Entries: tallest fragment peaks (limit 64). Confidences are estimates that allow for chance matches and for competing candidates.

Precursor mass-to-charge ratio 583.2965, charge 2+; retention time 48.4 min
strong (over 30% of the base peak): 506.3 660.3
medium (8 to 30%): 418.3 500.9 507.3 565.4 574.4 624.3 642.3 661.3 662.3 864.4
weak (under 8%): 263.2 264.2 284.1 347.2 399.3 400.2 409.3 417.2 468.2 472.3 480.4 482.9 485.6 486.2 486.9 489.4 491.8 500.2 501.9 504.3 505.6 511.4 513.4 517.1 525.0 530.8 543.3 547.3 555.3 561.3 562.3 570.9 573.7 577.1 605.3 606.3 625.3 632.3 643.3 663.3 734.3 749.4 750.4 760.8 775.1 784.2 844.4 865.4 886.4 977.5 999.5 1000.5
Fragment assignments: b4 at 417.2, b5-H2O at 486.2, b10²⁺ at 500.9, b5 at 504.3, y4 at 506.3, y4 isotope at 507.3, b6 at 561.3, b6 isotope at 562.3, prec-H2O²⁺ at 574.4, y5 at 605.3, y5 isotope at 606.3, a7 at 632.3, b7-H2O at 642.3, b7-H2O isotope at 643.3, b7 at 660.3, b7 isotope at 661.3, y6 at 662.3, y6 isotope at 663.3, y7 at 749.4, y7 isotope at 750.4, b10 at 1000.5
Assignment: SSLESGVPSRF
Conf.: confident
Next best: none
Modified residues: none | Molecular formula: C50H80N14O18 | Theoretical neutral mass: 1164.5775 Da | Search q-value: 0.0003 | Specificity: one end was not made by the enzyme | Order not fixed by the main ion series: S1-E4, P8-R10

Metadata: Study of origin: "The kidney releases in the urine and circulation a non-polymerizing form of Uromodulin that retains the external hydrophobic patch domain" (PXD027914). Sample species: Homo sapiens. The sample: method: Orbitrap Fusion Lumos, chymotrypsin digest, CID. The proteins underwent chymotrypsin digestion. Precursors were fragmented using CID. Fragment masses are of low resolution, good to about 0.5 m/z.